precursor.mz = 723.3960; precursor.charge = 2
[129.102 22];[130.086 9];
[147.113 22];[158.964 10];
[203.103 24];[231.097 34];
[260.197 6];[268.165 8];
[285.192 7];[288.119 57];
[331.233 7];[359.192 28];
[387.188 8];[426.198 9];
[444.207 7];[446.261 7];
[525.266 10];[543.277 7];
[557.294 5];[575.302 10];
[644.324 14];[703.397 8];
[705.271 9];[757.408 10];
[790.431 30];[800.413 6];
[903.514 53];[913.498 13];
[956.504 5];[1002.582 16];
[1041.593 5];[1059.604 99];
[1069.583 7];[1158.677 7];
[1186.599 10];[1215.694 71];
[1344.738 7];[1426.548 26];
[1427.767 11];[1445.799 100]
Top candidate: TEGVGVLSKEDAIK (prob. 0.99)
Protein: NADH-quinone oxidoreductase subunit D (nuoD, A0A060HPD0)
Protein positions: 219-232
Explained peaks:
y1-H2O+	129.102
y1-NH3+	130.086
y1+	147.113
a2+	203.103
b2+	231.097
y2+	260.197
b3+	288.119
y3+	331.233
a4+	359.192
b4+	387.188
b5-H2O+	426.198
b5+	444.207
y4+	446.261
b6-H2O+	525.266
b6+	543.277
y5-H2O+	557.294
y5+	575.302
y6+	703.397
y7+	790.431
y8+	903.514
y9+	1002.582
y10-H2O+	1041.593
y10+	1059.604
y11+	1158.677
b12+	1186.599
y12+	1215.694
y13+	1344.738

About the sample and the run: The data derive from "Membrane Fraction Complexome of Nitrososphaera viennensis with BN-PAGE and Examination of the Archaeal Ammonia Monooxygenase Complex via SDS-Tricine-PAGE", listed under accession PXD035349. Sampled organism(s): Nitrososphaera viennensis EN76. Conditions of this sample: strain: EN76; material: membrane fraction; medium: freshwater medium with ammonium chloride and pyruvate; setting: continuous bioreactor culture; extract: n-dodecyl-beta-D-maltoside solubilised membrane proteins, gel bands. Digestion protease: trypsin. Acquisition was done on Q Exactive HF. Fragment m/z values are singly charged equivalents where a charge could be assigned, and as recorded otherwise.